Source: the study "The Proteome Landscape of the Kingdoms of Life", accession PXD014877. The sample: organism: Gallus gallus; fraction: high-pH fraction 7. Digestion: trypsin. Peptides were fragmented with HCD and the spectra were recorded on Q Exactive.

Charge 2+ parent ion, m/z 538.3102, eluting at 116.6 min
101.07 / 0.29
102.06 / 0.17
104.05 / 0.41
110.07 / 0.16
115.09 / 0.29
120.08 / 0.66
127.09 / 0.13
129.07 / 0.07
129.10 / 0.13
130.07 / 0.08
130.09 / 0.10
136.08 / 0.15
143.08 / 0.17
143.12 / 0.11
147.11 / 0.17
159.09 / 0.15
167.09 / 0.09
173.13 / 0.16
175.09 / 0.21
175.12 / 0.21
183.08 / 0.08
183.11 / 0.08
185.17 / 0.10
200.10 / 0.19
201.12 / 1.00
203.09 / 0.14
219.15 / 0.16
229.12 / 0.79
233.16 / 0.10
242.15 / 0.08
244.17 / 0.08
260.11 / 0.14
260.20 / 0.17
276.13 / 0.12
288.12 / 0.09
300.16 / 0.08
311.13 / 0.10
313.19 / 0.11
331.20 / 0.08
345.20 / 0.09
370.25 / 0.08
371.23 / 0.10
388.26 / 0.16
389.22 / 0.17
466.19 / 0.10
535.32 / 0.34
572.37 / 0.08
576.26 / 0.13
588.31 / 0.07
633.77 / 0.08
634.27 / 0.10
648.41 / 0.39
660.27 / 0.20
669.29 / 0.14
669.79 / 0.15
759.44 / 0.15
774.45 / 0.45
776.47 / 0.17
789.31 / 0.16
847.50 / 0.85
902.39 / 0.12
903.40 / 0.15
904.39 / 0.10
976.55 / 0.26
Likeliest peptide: VEAQLFQLK (confidence 99%)
Modified residues: none | Theoretical neutral mass: 1074.6073 Da | Precursor mass error: -1.4 ppm | Bond coverage: 8 of 8 | Species: Gallus gallus | Observed mass: 1074.606 Da
Annotation: y1 at 147.11; y2 at 260.20; y3 at 388.26; y4 at 535.32; y5 at 648.41; y6 at 776.47; y7 at 847.50; y8 at 976.55; b2 at 229.12; b3 at 300.16; y1-18 at 129.10; y1-17 at 130.09; y3-18 at 370.25; y3-17 at 371.23; y6-17 at 759.44; a2 at 201.12; internal-AQ at 200.10; internal-QL at 242.15; internal-FQ at 276.13; internal-AQL at 313.19; internal-QLF at 389.22; imm. Q at 101.07; imm. E at 102.06; imm. F at 120.08